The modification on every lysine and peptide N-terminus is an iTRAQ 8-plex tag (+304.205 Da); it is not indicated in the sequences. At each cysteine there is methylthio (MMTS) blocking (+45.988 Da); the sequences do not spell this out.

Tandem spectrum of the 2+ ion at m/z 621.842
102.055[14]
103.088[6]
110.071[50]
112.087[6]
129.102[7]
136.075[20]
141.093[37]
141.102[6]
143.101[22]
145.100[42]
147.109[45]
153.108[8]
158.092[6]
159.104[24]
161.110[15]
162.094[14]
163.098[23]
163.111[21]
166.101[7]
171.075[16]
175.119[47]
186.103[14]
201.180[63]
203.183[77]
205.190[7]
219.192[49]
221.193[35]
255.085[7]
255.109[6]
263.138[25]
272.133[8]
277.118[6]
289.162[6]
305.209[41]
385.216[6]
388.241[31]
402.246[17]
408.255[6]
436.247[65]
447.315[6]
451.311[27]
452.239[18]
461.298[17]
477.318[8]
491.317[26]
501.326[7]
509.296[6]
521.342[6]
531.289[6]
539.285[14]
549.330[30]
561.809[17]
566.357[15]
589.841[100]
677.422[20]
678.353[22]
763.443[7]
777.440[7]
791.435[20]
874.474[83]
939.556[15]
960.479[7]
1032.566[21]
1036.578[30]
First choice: M[Oxidation]IFELNR
Certainty: 90%
Modified residues: oxidation on M1 | Chemical formula: C48[13C]7H91N14[15N]O15S | Monoisotopic mass: 1241.6745 Da | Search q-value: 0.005 | Measured neutral mass: 1241.669 Da
Peak labels: 175.119 y_1, 289.162 y_2, 402.246 y_3, 531.289 y_4, 678.353 y_5, 791.435 y_6, 452.239 b_1, 158.092 y_1-NH3, 272.133 y_2-NH3, 385.216 y_3-NH3, 777.440 b_4-CH4SO, 589.841 p-CH4SO 2+, 102.055 E immonium, 112.087 R-NH3 immonium

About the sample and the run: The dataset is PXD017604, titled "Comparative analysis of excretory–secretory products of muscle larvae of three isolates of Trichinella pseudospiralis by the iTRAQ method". Source organism: Trichinella pseudospiralis. Experimental condition: material: excretory-secretory products of muscle larvae; time: muscle larva stage; isolates mixed: USA, Australia, Russia (2 channels each). Digestion protease: trypsin. Note that the instrument was Q Exactive.